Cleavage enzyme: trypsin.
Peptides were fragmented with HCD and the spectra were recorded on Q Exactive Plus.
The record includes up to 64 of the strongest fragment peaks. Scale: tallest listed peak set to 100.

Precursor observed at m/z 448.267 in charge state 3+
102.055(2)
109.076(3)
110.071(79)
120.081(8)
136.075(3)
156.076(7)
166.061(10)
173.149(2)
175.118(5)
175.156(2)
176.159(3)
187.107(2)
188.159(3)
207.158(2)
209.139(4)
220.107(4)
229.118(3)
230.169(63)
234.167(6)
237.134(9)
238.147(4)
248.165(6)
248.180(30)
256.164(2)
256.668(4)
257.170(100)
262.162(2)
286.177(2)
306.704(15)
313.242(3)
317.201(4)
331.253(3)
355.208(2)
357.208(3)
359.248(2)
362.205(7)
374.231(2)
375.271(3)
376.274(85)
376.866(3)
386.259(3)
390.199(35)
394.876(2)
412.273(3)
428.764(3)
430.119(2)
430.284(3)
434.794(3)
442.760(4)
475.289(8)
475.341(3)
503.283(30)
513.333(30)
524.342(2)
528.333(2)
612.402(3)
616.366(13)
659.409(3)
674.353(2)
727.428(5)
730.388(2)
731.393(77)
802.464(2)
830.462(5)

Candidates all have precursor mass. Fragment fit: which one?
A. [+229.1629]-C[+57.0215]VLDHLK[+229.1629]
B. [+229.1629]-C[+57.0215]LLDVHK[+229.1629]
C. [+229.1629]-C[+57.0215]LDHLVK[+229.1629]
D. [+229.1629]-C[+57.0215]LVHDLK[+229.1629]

Choose B, [+229.1629]-C[+57.0215]LLDVHK[+229.1629]. Counting the matched b and y ions gives 2 for A, 11 for B, 4 for C and 3 for D.

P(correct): 0.99
Explained peaks: 110.071 is immonium H, 209.139 is internal VH-CO, 229.118 is internal LD, 230.169 is intact tag, 237.134 is internal VH, 257.170 is y2++, 306.704 is y3++, 359.248 is y1-NH3, 362.205 is a1, 376.274 is y1, 390.199 is b1, 475.289 is a2, 503.283 is b2, 513.333 is y2, 612.402 is y3, 616.366 is b3, 727.428 is y4, 731.393 is b4, 802.464 is a5, 830.462 is b5